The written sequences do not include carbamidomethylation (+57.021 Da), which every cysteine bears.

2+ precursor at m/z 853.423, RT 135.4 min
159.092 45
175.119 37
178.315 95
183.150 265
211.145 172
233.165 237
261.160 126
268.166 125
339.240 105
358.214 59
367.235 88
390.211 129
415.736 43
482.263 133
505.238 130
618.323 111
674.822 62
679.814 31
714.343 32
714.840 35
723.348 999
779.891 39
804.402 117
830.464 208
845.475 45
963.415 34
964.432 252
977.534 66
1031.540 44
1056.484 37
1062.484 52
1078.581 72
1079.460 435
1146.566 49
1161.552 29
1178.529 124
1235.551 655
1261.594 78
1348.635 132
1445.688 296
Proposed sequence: FLPLGVDCWIDNTR (0.99)
PTMs: only the fixed ones
Explained intensity: 83%
Bonds covered: 12 of 13
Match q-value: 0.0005
From protein: Phosphatidylcholine-sterol acyltransferase (LCAT, P04180)
Protein positions: 91-104
Species: Homo sapiens
Peptide ends: one end was not made by the enzyme
Peak labels: {"Imm-W": 159.09, "y1+": 175.12, "internal LP-CO": 183.15, "internal LP": 211.15, "a2+": 233.17, "b2+": 261.16, "internal PLG": 268.17, "b3+": 358.21, "internal PLGV": 367.24, "y3+": 390.21, "internal PLGVD": 482.26, "y4+": 505.24, "y5+": 618.32, "y11++": 674.82, "y12-H2O++": 714.34, "y12-NH3++": 714.84, "y12++": 723.35, "y13++": 779.89, "y6+": 804.40, "y7+": 964.43, "y8+": 1079.46, "y9+": 1178.53, "y10+": 1235.55, "y11+": 1348.64, "y12+": 1445.69}

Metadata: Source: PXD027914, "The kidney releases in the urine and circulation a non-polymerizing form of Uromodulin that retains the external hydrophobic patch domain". The sample was sourced from Homo sapiens. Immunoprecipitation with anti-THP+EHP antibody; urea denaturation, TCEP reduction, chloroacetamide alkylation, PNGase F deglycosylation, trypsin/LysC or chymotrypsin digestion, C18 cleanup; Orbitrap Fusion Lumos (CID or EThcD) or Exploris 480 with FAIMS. Recorded for this sample: method: Orbitrap Fusion Lumos, trypsin digest, EThcD. Protein cleavage by trypsin. Fragment ions were generated by HCD.